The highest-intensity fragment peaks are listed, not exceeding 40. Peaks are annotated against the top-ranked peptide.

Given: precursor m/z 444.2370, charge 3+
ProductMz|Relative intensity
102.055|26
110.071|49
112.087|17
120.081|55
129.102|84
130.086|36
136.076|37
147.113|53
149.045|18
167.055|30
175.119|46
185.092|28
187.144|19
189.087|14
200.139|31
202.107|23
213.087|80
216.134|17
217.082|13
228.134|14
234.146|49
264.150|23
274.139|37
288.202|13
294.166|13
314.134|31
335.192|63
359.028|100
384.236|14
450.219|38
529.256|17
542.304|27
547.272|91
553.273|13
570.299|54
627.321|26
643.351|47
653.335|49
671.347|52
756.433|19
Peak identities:
y1 147.11
y2 234.15
y3 335.19
y4 450.22
y5 547.27
y5++ 274.14
b2 228.13
b3 384.24
b5 570.30
b6 671.35
y1-H2O 129.10
y1-NH3 130.09
y2-H2O 216.13
y5-H2O 529.26
b5-NH3 553.27
b6-H2O 653.34
a2 200.14
a5 542.30
a6 643.35
int(PD-CO) 185.09
int(TS) 189.09
int(PD) 213.09
int(DT) 217.08
int(PDT) 314.13
imm E 102.06
imm R-NH3 112.09
Likeliest peptide: NLRGETLPDTSK (99%)
Modifications: none
Calculated monoisotopic mass: 1329.6888 Da
Explained intensity: 68%
Bonds covered: 9 of 11
Protein: Serotransferrin (LOC102544452, A0ABM5CQ71)
Location: 348-359

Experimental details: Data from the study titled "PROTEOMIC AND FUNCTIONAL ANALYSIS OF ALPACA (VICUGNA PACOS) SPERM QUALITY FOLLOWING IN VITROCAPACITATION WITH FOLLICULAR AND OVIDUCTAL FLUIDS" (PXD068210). Species sampled: Vicugna pacos. Conditions of this sample: material: follicular fluid; time: preovulatory (7-9 mm follicles). Digested with trypsin. Peptides were fragmented with HCD and the spectra were recorded on Q Exactive.